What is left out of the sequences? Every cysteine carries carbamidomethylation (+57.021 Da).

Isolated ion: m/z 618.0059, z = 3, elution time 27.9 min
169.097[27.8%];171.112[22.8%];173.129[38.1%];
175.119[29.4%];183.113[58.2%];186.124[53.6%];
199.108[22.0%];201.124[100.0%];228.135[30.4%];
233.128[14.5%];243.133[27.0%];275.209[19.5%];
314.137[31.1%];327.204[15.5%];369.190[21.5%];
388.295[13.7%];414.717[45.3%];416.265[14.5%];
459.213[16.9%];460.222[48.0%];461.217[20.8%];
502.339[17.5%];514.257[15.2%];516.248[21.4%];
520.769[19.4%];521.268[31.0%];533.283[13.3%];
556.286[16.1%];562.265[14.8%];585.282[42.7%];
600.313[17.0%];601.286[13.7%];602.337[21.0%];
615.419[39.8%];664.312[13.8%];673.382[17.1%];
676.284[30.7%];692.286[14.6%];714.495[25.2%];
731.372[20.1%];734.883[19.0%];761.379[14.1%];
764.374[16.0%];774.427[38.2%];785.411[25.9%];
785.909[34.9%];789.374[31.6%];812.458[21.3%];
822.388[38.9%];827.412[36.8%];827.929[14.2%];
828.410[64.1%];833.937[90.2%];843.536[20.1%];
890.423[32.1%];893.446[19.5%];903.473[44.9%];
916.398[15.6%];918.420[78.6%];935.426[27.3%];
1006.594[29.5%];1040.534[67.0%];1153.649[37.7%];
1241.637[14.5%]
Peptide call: EVNNNKFYEVLNLKK
Confidence in the match: 0.99
Monoisotopic mass: 1850.9890 Da | Cleavages seen: 9 of 14 | Measured neutral mass: 1850.996 Da | Order not fixed by the main ion series: E1-V2, N3-K6
Labelled peaks: a2 (201.12); y2 (275.21); int. VLN (327.20); y3 (388.30); y4 (502.34); y5 (615.42); y6 (714.50); y13++ (812.46); b7-H2O (828.41); y7 (843.54); y8 (1006.59); y9 (1153.65)

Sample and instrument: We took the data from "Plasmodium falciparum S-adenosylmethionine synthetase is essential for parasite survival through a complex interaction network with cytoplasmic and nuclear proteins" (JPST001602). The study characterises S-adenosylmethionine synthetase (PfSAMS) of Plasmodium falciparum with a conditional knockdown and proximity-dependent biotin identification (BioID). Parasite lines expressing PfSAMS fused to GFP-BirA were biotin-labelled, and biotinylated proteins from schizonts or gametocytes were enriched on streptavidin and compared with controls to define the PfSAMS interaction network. Sample conditions: organism: Plasmodium falciparum; strain: NF54; extract: streptavidin pull-down of biotinylated proteins; method: nanoLC-MS/MS Orbitrap Exploris 480 DDA positive mode. Proteins were proteolysed with trypsin. The spectra were recorded with HCD fragmentation.